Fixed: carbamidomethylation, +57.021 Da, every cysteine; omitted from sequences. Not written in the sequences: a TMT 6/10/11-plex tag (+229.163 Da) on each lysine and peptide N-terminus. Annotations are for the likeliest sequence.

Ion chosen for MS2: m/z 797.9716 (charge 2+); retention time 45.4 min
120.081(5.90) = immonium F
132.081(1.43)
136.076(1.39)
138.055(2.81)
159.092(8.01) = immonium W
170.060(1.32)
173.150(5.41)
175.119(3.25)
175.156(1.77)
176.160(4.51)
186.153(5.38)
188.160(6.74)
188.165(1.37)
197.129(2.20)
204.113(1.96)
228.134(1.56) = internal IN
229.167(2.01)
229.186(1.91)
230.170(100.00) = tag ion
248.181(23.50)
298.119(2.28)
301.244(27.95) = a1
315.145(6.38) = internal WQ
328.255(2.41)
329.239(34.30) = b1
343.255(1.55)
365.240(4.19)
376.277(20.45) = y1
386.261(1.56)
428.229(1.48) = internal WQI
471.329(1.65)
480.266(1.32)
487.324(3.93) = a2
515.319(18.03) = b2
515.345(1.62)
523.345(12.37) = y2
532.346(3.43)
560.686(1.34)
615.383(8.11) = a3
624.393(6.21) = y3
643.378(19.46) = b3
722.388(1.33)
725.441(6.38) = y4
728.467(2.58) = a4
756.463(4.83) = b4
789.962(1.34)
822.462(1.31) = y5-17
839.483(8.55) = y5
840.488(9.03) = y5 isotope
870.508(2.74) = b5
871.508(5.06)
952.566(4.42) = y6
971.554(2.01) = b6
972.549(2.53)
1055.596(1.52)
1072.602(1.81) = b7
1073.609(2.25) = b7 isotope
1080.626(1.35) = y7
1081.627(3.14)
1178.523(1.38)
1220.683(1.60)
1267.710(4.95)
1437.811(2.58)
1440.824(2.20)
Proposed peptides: {"VWQINTTFK": 0.99}
Mods: only the fixed ones
Chemical formula: C70[13C]8H121N15[15N]2O18
Monoisotopic mass: 1593.9285 Da
Mass error: +0.1 ppm
Backbone bonds with an ion: 8 of 8
Precursor neutral mass: 1593.929 Da

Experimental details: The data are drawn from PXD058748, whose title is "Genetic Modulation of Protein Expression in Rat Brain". The biological source of the sample is Rattus norvegicus. Experimental condition: material: whole brain. Digest: trypsin. Acquisition details: instrument Orbitrap Fusion, fragmentation HCD.